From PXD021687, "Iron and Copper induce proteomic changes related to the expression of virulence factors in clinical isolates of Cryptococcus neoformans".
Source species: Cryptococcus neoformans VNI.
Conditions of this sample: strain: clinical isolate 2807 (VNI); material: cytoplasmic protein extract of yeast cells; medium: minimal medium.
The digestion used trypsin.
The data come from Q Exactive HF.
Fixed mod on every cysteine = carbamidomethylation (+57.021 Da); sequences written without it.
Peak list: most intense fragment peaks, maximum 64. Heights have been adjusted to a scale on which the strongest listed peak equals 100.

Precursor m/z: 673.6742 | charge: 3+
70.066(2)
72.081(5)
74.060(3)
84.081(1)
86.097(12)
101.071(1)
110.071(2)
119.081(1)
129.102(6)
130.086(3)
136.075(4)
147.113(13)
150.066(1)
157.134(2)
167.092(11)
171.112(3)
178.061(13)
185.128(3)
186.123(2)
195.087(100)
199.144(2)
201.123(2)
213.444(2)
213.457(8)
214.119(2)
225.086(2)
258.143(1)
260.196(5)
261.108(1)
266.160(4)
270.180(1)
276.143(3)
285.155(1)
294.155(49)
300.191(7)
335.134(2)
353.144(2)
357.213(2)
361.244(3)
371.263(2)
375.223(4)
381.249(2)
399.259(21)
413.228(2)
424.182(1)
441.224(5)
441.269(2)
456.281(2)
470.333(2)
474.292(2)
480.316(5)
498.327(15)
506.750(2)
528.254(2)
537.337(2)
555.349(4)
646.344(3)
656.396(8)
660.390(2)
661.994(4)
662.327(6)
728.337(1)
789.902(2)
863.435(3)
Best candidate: GHVFSAEQRPGTPMYTLK
How sure: near certain
Next best: none in contention
Modifications: none
Molecular formula: C90H139N25O26S
Theoretical neutral mass: 2018.0044 Da
Explained intensity: 63%
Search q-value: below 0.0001
Species: Cryptococcus neoformans
Precursor neutral mass: 2018.001 Da
Stretches of unproven order: G1-H2, A6-E7, Q8-R9, P10-Y15
Peaks accounted for: Imm-P = 70.066; Imm-V = 72.081; y1²⁺ = 74.060; Imm-K-NH3 = 84.081; Imm-L/I = 86.097; Imm-Q = 101.071; Imm-H = 110.071; y1-H2O = 129.102; y1-NH3 = 130.086; Imm-Y = 136.075; y1 = 147.113; a2 = 167.092; b2 = 195.087; y2 = 260.196; a3 = 266.160; b3-H2O = 276.143; b3 = 294.155; y3 = 361.244; a4 = 413.228; b4 = 441.224; b9²⁺ = 506.750; b5 = 528.254; y11²⁺ = 646.344; b7 = 728.337; y14²⁺ = 789.902; y15²⁺ = 863.435